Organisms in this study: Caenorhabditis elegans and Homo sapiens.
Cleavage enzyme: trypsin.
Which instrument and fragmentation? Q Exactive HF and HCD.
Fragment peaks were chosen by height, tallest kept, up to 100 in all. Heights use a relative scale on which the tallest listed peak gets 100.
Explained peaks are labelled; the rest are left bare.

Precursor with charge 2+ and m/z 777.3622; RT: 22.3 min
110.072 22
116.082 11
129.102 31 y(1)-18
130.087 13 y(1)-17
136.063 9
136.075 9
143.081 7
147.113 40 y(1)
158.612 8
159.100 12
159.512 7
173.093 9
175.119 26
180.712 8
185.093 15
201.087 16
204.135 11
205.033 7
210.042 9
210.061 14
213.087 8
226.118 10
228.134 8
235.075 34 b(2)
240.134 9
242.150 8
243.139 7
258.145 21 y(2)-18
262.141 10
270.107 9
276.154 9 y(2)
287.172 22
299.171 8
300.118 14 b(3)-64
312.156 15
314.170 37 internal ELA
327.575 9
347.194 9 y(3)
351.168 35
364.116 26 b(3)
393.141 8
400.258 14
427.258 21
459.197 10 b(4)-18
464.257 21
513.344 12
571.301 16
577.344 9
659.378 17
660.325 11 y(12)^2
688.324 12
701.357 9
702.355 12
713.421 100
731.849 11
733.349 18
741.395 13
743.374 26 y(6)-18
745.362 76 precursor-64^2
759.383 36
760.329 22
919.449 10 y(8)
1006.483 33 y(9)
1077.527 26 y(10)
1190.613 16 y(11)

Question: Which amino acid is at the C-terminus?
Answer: Lysine, K.

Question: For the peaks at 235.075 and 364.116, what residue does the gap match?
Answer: Gap 129.041: glutamate (E), residue mass 129.043.

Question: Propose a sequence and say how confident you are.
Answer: M[+15.9949]SELASGTREEAEK
Probability: 99%
Also possible: n/a

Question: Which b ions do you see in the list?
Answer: b2 and b3.